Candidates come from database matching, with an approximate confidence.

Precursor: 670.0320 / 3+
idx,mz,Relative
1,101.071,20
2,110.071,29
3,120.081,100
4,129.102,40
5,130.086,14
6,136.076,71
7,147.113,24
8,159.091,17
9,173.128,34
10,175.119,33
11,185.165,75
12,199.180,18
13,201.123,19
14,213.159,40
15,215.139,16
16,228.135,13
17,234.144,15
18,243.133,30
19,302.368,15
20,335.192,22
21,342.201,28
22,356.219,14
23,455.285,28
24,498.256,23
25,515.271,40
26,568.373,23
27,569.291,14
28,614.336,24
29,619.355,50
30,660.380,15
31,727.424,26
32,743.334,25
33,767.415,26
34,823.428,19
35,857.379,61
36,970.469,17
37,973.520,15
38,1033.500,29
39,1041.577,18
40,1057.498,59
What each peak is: 129.102 y1-H2O+, 130.086 y1-NH3+, 136.076 Imm-Y, 147.113 y1+, 159.091 y3-H2O++, 173.128 int(IS-CO), 185.165 a2+, 201.123 int(IS), 213.159 b2+, 215.139 int(LE-CO), 228.135 int(IN), 234.144 y2+, 243.133 int(LE), 335.192 y3+, 342.201 b3+, 356.219 int(LEL), 455.285 b4+, 498.256 y4+, 568.373 b5+, 569.291 y5+, 743.334 y6+, 857.379 y7+, 970.469 y8+, 1057.498 y9+
Suggested sequence: VLELIVNGISINC(+71.04)AYTSK (confidence 0.90)
Mods: propionamide on C13; Chemical formula: C89H150N22O28S; Error: +1.5 ppm; Cleavages seen: 13 of 17; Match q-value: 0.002; Source protein: Plasma membrane calcium-transporting ATPase 4 (Atp2b4, Q6Q477); Observed mass: 2007.074 Da; Stretches of unproven order: V1-L2, V6-I9

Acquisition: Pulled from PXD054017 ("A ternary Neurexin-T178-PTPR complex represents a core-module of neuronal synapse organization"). Species listed for the study: Mus musculus and Rattus norvegicus. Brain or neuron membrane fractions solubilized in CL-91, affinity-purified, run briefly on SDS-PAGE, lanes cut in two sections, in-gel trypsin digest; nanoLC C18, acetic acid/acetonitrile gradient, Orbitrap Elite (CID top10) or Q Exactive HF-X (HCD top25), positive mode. Recorded for this sample: material: brain membrane fraction; treatment: none (input membranes); method: Q Exactive HF-X, HCD top25. The peptides come from proteins digested with trypsin. Precursors were fragmented using HCD.